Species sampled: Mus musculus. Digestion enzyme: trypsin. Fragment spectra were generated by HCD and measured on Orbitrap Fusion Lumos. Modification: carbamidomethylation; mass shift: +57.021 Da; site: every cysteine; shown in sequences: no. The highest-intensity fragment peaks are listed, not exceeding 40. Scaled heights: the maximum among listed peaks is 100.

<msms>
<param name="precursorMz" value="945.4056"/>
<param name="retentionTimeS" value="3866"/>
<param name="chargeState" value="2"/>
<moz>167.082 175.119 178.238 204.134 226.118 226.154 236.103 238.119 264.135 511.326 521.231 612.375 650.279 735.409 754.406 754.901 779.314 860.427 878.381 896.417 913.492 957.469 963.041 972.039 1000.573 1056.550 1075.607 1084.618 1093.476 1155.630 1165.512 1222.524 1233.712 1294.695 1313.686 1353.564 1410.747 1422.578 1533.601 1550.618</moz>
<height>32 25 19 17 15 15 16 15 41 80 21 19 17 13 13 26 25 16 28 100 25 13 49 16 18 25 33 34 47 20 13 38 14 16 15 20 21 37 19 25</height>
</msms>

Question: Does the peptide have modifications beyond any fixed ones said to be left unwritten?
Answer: Yes. Modification entry: phosphorylation on S4.

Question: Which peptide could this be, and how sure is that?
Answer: {"KLQS(+79.97)MESQVEEWCR": 0.99}

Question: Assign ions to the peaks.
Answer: 896.417 prec-H3PO4²⁺, 1093.476 y8, 1222.524 y9, 1422.578 y11-H3PO4, 878.381 y6, 779.314 y5, 1550.618 y12-H3PO4, 175.119 y1, 521.231 y3, 1353.564 y10, 650.279 y4

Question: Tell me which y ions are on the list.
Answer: y1, y3, y4, y5, y6, y8, y9 and y10.

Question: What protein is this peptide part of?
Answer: Spectrin beta chain (Sptbn4, Q8VIE5), residues 1447 to 1460.

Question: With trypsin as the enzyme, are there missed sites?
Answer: It contains 1, located after K1.